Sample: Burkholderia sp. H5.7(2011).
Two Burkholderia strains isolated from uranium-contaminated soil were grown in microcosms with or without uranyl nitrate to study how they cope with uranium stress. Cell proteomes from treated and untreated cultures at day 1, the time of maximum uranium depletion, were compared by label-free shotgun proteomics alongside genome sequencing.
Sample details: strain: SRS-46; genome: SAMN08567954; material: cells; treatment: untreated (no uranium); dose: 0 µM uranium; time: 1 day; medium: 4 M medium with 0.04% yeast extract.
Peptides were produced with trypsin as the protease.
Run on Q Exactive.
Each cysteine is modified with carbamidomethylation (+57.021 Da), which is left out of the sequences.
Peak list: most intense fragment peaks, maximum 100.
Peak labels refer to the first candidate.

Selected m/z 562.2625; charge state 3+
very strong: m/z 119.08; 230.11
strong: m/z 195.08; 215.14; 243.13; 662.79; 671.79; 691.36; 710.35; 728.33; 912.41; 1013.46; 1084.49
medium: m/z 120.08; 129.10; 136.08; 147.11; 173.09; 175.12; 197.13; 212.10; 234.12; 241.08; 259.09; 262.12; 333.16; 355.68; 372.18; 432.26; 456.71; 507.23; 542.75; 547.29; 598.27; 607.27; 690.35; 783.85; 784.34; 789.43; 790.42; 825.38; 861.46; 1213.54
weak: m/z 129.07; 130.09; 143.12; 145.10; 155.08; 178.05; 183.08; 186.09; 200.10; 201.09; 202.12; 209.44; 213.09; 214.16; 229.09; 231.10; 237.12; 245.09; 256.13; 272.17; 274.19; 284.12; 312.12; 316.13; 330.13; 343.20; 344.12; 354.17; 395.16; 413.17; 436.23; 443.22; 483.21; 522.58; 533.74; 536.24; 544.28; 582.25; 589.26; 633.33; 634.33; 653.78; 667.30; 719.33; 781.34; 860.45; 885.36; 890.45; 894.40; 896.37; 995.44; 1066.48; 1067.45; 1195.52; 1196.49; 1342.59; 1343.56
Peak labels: 147.11 -> y1+, 432.26 -> y3+, 547.29 -> y4+, 710.35 -> y5+, 355.68 -> y5++, 825.38 -> y6+, 912.41 -> y7+, 456.71 -> y7++, 1013.46 -> y8+, 507.23 -> y8++, 1084.49 -> y9+, 542.75 -> y9++, 1213.54 -> y10+, 607.27 -> y10++, 671.79 -> y11++, 728.33 -> y12++, 230.11 -> b2+, 343.20 -> b3+, 129.10 -> y1-H2O+, 130.09 -> y1-NH3+, 894.40 -> y7-H2O+, 995.44 -> y8-H2O+, 1066.48 -> y9-H2O+, 533.74 -> y9-H2O++, 1195.52 -> y10-H2O+, 598.27 -> y10-H2O++, 662.79 -> y11-H2O++, 719.33 -> y12-H2O++, 783.85 -> y13-NH3++, 212.10 -> b2-H2O+, 213.09 -> b2-NH3+, 202.12 -> a2+, 145.10 -> int(AT-CO), 155.08 -> int(AT-H2O), 173.09 -> int(AT), 183.08 -> int(EA-H2O), 201.09 -> int(EA), 215.14 -> int(IE-CO), 231.10 -> int(EE-CO), 241.08 -> int(EE-H2O), 243.13 -> int(IE), 259.09 -> int(EE), 312.12 -> int(EEA-H2O), 330.13 -> int(EEA), 354.17 -> int(IEE-H2O), 372.18 -> int(IEE), 443.22 -> int(IEEA), 136.08 -> imm. Y
Best match: TQIEEATSDYDREK (99%)
Modifications: none
Formula: C69H109N19O30
Error: +4.1 ppm
Bonds covered: 11 of 13
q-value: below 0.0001
Order not shown by the fragments: T1-Q2, R12-E13